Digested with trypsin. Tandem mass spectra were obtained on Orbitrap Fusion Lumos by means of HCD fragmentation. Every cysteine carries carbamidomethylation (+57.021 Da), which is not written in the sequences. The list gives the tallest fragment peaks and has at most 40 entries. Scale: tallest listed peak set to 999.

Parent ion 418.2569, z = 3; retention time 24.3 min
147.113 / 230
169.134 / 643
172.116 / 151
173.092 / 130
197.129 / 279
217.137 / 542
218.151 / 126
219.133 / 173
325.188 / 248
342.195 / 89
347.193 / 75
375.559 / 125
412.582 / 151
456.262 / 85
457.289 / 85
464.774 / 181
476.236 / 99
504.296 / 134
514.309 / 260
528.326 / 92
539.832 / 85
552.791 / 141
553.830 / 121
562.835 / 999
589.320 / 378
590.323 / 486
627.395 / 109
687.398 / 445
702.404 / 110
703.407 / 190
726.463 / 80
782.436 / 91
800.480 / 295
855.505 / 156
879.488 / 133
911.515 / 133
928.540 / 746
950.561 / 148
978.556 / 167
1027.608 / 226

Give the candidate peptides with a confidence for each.
KPVQLPRGMVK, probability 0.99

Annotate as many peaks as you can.
- 147.113: y1
- 169.134: internal-PV-CO
- 197.129: internal-PV
- 325.188: internal-PVQ
- 375.559: y10+++
- 412.582: parent-NH3+++
- 456.262: y8-NH3++
- 464.774: y8++
- 504.296: b9++
- 514.309: y9++
- 553.830: b10++
- 562.835: y10++
- 687.398: y6
- 800.480: y7
- 911.515: y8-NH3
- 928.540: y8
- 1027.608: y9